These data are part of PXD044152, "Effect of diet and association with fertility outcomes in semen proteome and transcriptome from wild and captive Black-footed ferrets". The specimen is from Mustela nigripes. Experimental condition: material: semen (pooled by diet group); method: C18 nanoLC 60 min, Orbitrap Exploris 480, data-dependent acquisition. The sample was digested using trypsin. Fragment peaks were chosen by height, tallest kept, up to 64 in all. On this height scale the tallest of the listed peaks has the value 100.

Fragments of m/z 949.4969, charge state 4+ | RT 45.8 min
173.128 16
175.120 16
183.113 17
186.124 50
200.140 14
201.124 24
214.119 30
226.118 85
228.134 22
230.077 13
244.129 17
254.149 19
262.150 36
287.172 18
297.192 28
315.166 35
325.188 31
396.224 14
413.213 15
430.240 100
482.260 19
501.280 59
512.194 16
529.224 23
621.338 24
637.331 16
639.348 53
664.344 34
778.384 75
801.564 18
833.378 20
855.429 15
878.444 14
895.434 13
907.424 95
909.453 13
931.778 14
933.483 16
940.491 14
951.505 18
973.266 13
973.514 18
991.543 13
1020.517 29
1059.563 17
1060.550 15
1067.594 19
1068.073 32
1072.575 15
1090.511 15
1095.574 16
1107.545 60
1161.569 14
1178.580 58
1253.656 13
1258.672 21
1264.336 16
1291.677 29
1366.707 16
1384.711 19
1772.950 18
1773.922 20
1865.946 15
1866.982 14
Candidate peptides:
* ATAAPAGVPSQPQDLEFTKLPN(+0.98)GLVIASLENYAPASR: 60%
* ATAAPAGVPSQPQDLEFTKLPNGLVIASLENYAPASR picked at isotope +1: 10%
* something else: 30%
Either deamidation, or the instrument picked a heavier isotope.
Precursor neutral mass: 3793.958 Da
Ion assignments (first sequence): 173.128 -> internal SL-CO, 175.120 -> y1, 183.113 -> internal SL-H2O, 201.124 -> internal SL, 226.118 -> b3-H2O, 228.134 -> internal AGV, 244.129 -> b3, 254.149 -> internal GVP, 262.150 -> y2, 287.172 -> a4, 315.166 -> b4, 325.188 -> internal PAGV, 413.213 -> y4-NH3, 430.240 -> y4, 482.260 -> internal PN(+0.98)GLV, 501.280 -> y5, 621.338 -> b8-H2O, 637.331 -> y12-H2O++, 639.348 -> b8, 664.344 -> y6, 778.384 -> y7, 878.444 -> y17-NH3++, 907.424 -> y8, 933.483 -> b11-H2O, 951.505 -> b11, 1020.517 -> y9, 1060.550 -> b21++, 1090.511 -> y10-NH3, 1107.545 -> y10, 1161.569 -> y11-NH3, 1178.580 -> y11, 1291.677 -> y12, 1772.950 -> y17